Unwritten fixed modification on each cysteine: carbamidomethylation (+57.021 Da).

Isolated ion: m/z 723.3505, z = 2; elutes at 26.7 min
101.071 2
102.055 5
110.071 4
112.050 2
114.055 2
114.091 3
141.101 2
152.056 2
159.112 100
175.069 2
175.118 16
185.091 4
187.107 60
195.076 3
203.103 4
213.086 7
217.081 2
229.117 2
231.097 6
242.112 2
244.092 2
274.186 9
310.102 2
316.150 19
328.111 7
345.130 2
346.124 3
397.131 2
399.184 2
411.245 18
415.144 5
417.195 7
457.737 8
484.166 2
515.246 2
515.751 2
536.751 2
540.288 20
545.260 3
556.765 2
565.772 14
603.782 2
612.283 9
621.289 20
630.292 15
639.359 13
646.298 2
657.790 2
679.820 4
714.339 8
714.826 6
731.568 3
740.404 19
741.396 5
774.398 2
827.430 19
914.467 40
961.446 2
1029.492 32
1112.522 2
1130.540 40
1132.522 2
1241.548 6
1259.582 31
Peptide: SVETDSSTVEHVR - very high, 99%
Chemical formula: C58H96N18O25 | Calculated monoisotopic mass: 1444.6794 Da | Intensity explained: 87% | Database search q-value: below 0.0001 | Order not shown by the fragments: S1-V2
Fragment matches:
101.071 2 ?
102.055 5 immonium E
110.071 4 immonium H
112.050 2 ?
114.055 2 ?
114.091 3 ?
141.101 2 ?
152.056 2 ?
159.112 100 a2
175.069 2 SS internal
175.118 16 y1
185.091 4 ?
187.107 60 b2
195.076 3 ?
203.103 4 ET-CO internal
213.086 7 ET-H2O internal
217.081 2 TD internal
229.117 2 VE internal
231.097 6 ET internal
242.112 2 ?
244.092 2 ?
274.186 9 y2
310.102 2 ?
316.150 19 b3
328.111 7 ETD-H2O internal
345.130 2 ?
346.124 3 ETD internal
397.131 2 ?
399.184 2 b4-H2O
411.245 18 y3
415.144 5 ?
417.195 7 b4
457.737 8 y8(2+)
484.166 2 ?
515.246 2 y9(2+)
515.751 2 ?
536.751 2 ?
540.288 20 y4
545.260 3 ?
556.765 2 y10-H2O(2+)
565.772 14 y10(2+)
603.782 2 ?
612.283 9 ?
621.289 20 y11-H2O(2+)
630.292 15 y11(2+)
639.359 13 y5
646.298 2 ?
657.790 2 ?
679.820 4 ?
714.339 8 parent-H2O(2+)
714.826 6 parent-NH3(2+)
731.568 3 ?
740.404 19 y6
741.396 5 ?
774.398 2 ?
827.430 19 y7
914.467 40 y8
961.446 2 ?
1029.492 32 y9
1112.522 2 y10-H2O
1130.540 40 y10
1132.522 2 ?
1241.548 6 ?
1259.582 31 y11

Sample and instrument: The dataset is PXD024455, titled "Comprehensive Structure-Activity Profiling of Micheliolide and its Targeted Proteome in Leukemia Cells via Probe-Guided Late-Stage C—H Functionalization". The sample was sourced from Homo sapiens. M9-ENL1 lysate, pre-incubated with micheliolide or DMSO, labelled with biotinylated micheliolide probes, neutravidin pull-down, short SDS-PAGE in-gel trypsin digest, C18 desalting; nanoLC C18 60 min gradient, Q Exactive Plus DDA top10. Recorded for this sample: strain: M9-ENL1; material: cell lysate; extract: neutravidin pull-down with biotinylated micheliolide probe. The peptides result from digestion with trypsin. Instrument used: Q Exactive Plus. Fragmentation used: HCD.